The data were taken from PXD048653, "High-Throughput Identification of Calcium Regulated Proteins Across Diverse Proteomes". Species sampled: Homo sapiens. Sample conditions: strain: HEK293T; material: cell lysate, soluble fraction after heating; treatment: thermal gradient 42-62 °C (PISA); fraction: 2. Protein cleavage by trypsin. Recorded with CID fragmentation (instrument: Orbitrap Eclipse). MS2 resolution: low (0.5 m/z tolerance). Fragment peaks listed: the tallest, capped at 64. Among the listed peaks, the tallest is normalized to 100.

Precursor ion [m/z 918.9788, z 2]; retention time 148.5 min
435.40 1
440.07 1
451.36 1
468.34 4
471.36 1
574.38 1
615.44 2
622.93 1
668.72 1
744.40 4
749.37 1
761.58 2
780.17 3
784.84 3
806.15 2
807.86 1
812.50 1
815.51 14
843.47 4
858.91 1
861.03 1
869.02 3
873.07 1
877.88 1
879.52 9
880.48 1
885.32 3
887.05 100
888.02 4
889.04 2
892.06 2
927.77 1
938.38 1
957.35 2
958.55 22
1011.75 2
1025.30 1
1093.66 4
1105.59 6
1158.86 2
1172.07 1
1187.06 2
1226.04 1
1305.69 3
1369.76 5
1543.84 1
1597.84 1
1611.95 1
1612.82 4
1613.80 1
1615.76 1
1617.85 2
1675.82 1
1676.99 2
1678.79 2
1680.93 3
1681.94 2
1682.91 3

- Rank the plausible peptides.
  [TMTpro]-YFEVDFPM[Oxidation]IVTR (0.99)

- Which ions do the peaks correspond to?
  m/z 468.34: b1
m/z 615.44: b2
m/z 744.40: b3
m/z 815.51: a4
m/z 843.47: b4
m/z 879.52: y7
m/z 880.48: y7 iso1
m/z 958.55: b5
m/z 1093.66: y9
m/z 1105.59: b6
m/z 1369.76: y11

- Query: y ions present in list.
  y7, y9 and y11.

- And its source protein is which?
  Leucine carboxyl methyltransferase 1 (LCMT1, Q9UIC8), residues 118 to 129.